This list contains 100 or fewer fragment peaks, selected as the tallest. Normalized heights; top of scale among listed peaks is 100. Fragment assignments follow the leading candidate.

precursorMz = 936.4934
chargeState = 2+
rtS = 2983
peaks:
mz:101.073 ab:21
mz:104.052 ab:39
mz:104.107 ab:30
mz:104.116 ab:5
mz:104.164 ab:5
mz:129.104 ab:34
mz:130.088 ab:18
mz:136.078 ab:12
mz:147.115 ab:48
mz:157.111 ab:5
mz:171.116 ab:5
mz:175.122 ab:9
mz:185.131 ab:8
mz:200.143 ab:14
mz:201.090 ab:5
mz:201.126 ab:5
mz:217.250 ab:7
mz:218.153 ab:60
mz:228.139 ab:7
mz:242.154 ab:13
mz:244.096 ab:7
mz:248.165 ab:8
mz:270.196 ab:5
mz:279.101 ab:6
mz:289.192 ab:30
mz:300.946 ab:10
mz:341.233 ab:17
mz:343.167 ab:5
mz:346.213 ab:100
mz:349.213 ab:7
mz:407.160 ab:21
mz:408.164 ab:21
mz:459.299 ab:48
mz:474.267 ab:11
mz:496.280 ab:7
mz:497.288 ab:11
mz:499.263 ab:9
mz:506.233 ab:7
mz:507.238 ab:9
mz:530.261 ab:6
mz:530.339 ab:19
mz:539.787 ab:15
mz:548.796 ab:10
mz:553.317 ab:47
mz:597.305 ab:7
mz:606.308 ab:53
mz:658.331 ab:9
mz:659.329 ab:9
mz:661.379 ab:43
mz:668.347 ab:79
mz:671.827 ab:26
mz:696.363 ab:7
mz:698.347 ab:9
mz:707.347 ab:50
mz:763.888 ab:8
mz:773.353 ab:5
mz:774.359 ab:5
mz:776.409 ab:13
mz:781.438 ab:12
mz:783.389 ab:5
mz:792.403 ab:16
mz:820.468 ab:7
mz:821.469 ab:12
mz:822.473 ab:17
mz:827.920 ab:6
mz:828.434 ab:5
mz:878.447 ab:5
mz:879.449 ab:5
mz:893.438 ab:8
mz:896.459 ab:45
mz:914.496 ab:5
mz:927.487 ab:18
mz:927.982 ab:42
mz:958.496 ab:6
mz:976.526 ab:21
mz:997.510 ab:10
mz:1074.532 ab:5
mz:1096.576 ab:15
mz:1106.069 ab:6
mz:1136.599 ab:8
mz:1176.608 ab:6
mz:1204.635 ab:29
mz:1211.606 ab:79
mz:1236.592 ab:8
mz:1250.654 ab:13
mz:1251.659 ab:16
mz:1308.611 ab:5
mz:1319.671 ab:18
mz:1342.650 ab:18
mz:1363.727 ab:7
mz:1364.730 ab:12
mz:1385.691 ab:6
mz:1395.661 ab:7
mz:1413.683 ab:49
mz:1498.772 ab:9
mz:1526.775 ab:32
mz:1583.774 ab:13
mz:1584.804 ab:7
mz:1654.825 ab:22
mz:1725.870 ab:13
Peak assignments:
m/z 147.115: y1 +K
m/z 218.153: y2 +A
m/z 289.192: y3 +A
m/z 346.213: y4 +G
m/z 459.299: y5 +I
m/z 530.339: y6 +A
m/z 661.379: y7 +M
m/z 776.409: y8 +D
m/z 976.526: y10 +TV
m/z 1204.635: y12 +ID
m/z 1319.671: y13 +D
m/z 270.196: b2 +RI
m/z 341.233: b3 +A
m/z 553.317: b5 +PD
m/z 668.347: b6 +D
m/z 781.438: b7 +I
m/z 896.459: b8 +D
m/z 997.510: b9 +T
m/z 499.263: b9++
m/z 1096.576: b10 +V
m/z 548.796: b10++
m/z 1211.606: b11 +D
m/z 606.308: b11++
m/z 1342.650: b12 +M
m/z 671.827: b12++
m/z 1413.683: b13 +A
m/z 707.347: b13++
m/z 1526.775: b14 +I
m/z 763.888: b14++
m/z 792.403: b15++ +G
m/z 1654.825: b16 +A
m/z 827.920: b16++
m/z 1725.870: b17 +A
m/z 129.104: y1-H2O
m/z 130.088: y1-NH3
m/z 200.143: y2-H2O
m/z 201.126: y2-NH3
m/z 1074.532: y11-NH3
m/z 878.447: b8-H2O
m/z 539.787: b10-H2O++
m/z 597.305: b11-H2O++
m/z 698.347: b13-H2O++
m/z 783.389: b15-H2O++
m/z 1385.691: a13
m/z 1498.772: a14
m/z 927.487: precursor-H2O++
m/z 927.982: precursor-NH3++
m/z 171.116: int(IG)
m/z 185.131: int(IA)
m/z 242.154: int(AIG)
m/z 104.052: imm. M
m/z 879.449: b8-H2O iso1
Sequence: RIAPDDIDTVDMAIGAAK
Chance of being right: 0.99
PTMs: none | Molecular formula: C79H134N22O28S | Monoisotopic mass: 1870.9459 Da | Precursor error: +14.1 ppm | Share of listed intensity explained: 75% | Cleavages seen: 15 of 17 | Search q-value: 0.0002 | Protein: Beta-ketoacyl-[acyl-carrier-protein] synthase III (fabH, A0A1D2KCR8) | Residues: 43-60 | Species: Brochothrix thermosphacta | Precursor neutral mass: 1870.972 Da

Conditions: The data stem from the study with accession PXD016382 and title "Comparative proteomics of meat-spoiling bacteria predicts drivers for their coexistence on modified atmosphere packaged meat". The sample: material: bacterial cells; medium: meat simulation medium; time: exponential growth phase. Protein digestion was performed with trypsin. Spectra from Q Exactive HF-X, fragmentation method HCD.